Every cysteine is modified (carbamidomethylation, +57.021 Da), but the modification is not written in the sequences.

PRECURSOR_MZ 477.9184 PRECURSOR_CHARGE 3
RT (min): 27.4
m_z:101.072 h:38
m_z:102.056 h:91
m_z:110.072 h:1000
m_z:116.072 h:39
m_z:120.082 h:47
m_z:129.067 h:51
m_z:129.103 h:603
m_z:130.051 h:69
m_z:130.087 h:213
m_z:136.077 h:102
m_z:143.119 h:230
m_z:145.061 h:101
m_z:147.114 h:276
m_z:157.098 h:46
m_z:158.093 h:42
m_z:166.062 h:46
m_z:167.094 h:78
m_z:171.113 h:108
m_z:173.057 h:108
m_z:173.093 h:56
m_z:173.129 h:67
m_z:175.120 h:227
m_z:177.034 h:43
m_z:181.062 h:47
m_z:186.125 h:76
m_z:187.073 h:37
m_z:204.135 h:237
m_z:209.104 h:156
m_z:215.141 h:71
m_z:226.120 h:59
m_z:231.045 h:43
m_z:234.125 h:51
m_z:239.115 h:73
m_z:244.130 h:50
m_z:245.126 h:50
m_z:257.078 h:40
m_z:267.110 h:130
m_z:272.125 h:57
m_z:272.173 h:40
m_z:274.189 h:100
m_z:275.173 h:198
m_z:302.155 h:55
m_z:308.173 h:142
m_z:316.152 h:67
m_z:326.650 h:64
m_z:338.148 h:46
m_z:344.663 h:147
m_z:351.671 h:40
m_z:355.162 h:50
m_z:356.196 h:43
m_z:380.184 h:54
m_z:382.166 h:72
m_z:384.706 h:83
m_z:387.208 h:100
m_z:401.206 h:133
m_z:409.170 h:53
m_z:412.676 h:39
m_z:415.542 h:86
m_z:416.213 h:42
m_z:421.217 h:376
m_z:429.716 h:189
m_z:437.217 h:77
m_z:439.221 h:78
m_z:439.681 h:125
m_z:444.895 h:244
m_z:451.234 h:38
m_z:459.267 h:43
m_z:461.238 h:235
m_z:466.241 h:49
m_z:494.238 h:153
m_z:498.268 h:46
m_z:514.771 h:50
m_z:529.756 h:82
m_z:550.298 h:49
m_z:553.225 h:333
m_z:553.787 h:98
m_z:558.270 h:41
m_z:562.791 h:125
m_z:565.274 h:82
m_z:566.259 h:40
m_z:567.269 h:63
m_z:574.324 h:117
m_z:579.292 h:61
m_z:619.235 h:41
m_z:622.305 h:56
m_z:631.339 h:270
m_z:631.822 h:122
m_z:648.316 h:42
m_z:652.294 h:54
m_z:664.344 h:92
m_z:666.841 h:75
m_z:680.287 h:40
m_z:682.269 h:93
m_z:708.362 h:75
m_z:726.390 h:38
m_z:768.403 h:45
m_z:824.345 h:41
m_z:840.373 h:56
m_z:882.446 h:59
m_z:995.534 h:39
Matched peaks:
- 101.072: int AG-CO
- 102.056: imm(E)
- 110.072: imm(H)
- 129.067: int AG
- 129.103: y(1)-H2O
- 130.087: y(1)-NH3
- 143.119: a(2)
- 147.114: y(1)
- 171.113: b(2)
- 186.125: y(2)-H2O
- 187.073: int GQ(+0.98)
- 204.135: y(2)
- 209.104: int AH
- 239.115: int HE-CO
- 267.110: int HE
- 275.173: y(3)
- 308.173: b(3)
- 338.148: int AHE
- 384.706: y(8) 2+
- 401.206: b(7) 2+
- 421.217: y(12) 3+
- 429.716: b(8) 2+
- 437.217: b(4)
- 444.895: y(13) 3+
- 451.234: int AHEI
- 461.238: y(5)
- 494.238: int HEIN
- 498.268: y(10) 2+
- 514.771: b(10) 2+
- 550.298: b(5)
- 553.787: y(11)-H2O 2+
- 562.791: y(11) 2+
- 574.324: y(6)
- 579.292: b(11) 2+
- 631.339: y(7)
- 664.344: b(6)
- 666.841: y(13) 2+
- 768.403: y(8)
- 882.446: y(9)
- 995.534: y(10)
Likeliest peptide: VAHEINHGIGQ(+0.98)AGK (0.99)
Modifications: deamidation on Q11; Precursor error: +4.7 ppm; Matched intensity: 60%; Bond coverage: 13 of 13; Protein's organism: Homo sapiens

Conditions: The sample comes from Homo sapiens. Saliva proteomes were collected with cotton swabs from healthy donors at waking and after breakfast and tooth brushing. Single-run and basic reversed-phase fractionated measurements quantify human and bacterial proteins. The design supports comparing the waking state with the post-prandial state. Sample details: material: saliva; clinical group: healthy. The digest was prepared with trypsin. Fragment ions were generated by HCD.